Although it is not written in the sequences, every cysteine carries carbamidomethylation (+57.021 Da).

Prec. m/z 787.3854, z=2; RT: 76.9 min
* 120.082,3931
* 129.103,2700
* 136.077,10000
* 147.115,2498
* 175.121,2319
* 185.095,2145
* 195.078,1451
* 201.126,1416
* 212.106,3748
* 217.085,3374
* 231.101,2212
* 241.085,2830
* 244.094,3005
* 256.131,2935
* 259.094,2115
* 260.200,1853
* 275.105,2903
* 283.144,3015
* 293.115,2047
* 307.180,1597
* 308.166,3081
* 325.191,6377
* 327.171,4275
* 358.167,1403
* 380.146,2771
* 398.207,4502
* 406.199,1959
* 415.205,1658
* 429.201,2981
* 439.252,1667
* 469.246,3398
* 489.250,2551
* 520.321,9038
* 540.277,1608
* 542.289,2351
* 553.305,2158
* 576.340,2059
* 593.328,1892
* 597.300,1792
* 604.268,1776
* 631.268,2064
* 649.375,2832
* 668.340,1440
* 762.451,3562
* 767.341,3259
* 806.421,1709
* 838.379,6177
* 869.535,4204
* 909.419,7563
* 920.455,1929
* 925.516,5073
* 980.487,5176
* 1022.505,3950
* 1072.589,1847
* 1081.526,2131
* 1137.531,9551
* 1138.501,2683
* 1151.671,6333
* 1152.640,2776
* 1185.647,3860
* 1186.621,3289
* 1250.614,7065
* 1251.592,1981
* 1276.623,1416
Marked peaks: y1 at 147.115, y2 at 260.200, y4 at 520.321, y6 at 762.451, y7 at 925.516, y8 at 1072.589, y9 at 1186.621, b2 at 259.094, y1-H2O at 129.103, b2-H2O at 241.085, a2 at 231.101, imm. F at 120.082, imm. Y at 136.077
Best match: EEENFYLEPYLK
Estimated probability: 0.99
Formula: C74H104N14O24
Precursor mass error: +13.6 ppm
Bond coverage: 8 of 11
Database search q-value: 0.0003
Species: Homo sapiens
Order taken from the database: L7-E8, P9-Y10

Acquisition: Source organism: Homo sapiens. The sample: strain: HK-2; material: cells. Digestion protease: trypsin. Instrument: Q Exactive; fragmentation: HCD.